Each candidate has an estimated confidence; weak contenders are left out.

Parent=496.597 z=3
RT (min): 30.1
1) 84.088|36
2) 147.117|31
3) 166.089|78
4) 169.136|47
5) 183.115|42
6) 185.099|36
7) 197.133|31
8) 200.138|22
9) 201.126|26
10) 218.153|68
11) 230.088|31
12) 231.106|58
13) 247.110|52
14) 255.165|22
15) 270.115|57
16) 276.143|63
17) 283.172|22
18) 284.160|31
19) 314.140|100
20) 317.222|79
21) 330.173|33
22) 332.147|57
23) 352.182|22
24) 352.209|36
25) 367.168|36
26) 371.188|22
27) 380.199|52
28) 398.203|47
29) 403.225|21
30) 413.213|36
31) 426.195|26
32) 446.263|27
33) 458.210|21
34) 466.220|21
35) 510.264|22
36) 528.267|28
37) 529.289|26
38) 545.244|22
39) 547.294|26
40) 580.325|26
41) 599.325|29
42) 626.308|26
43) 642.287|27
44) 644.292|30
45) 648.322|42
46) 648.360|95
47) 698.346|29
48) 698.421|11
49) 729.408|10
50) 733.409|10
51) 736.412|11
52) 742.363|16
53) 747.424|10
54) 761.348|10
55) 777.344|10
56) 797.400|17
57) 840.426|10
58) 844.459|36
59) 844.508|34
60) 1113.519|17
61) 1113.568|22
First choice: VM(+15.99)KPGDPVTTEVAK
Estimated confidence: 99%
Chemical formula: C64H110N16O22S
Theoretical neutral mass: 1486.7701 Da
Intensity explained: 38%
Bonds covered: 8 of 13
Protein match: Bifunctional DNA-directed RNA polymerase subunit beta-beta' (rpoBC, O25806)
Precursor neutral mass: 1486.769 Da
Order not fixed by the main ion series: V1-M2, P4-G5, D6-P7, A13-K14
Assigned peaks:
314.140	b6-NH3++
648.360	y6+
317.222	y3+
218.153	y2+
332.147	int. TTE
247.110	b2+
398.203	int. KPGD
183.115	b2-CH4SO+
528.267	int. PVTTE
446.263	y4+
201.126	y2-NH3+
626.308	b6-H2O+
529.289	b5+
371.188	b7++
200.138	y2-H2O+
1113.568	y11+
729.408	y7-H2O+
747.424	y7+
840.426	b8+

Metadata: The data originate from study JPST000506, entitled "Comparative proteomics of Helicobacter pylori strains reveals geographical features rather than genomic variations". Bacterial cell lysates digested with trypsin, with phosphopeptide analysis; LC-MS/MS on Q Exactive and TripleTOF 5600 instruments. Sample details: organism: Helicobacter pylori. Digestion was done with trypsin.